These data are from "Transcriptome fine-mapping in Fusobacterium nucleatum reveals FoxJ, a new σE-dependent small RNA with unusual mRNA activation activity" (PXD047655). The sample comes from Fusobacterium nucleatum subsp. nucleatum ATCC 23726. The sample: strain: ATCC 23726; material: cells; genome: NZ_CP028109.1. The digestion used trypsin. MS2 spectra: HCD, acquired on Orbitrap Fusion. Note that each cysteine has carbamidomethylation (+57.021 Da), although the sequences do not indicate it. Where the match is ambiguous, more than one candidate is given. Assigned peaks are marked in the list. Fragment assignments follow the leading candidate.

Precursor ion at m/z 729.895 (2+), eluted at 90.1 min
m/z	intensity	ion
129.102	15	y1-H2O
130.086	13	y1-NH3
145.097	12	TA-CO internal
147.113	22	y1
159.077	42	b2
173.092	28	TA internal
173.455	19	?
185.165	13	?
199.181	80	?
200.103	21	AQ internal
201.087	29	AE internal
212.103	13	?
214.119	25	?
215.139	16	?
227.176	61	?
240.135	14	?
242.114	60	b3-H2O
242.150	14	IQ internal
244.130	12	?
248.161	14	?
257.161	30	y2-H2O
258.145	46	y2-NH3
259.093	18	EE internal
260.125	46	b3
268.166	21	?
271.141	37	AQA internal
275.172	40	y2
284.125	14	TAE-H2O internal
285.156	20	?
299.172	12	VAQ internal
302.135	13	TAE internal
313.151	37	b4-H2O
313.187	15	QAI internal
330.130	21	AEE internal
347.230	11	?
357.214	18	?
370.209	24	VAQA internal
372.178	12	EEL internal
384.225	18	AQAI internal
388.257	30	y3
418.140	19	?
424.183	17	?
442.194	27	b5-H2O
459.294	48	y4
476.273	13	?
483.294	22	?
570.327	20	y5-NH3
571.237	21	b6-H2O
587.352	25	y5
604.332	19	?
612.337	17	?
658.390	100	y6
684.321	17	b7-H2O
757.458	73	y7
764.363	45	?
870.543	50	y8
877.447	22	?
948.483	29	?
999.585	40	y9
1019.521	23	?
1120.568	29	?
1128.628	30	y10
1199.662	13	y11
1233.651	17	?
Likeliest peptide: TGTAEELVAQAIQK
Certainty: 99%
Chemical formula: C62H107N17O23 | Calculated mass: 1457.7726 Da | Matched intensity: 65% | Bond coverage: 12 of 13 | Order not fixed by the main ion series: T1-G2
Further peaks fit a co-eluting peptide: LIITAAICGAEVTK, charge 2, m/z 730.41; its peaks: 227.176 -> b2, 248.161 -> y2, 347.230 -> y3, 476.273 -> y4, 604.332 -> y6, 764.363 -> y7, 877.447 -> y8, 948.483 -> y9, 1019.521 -> y10, 1120.568 -> y11, 1233.651 -> y12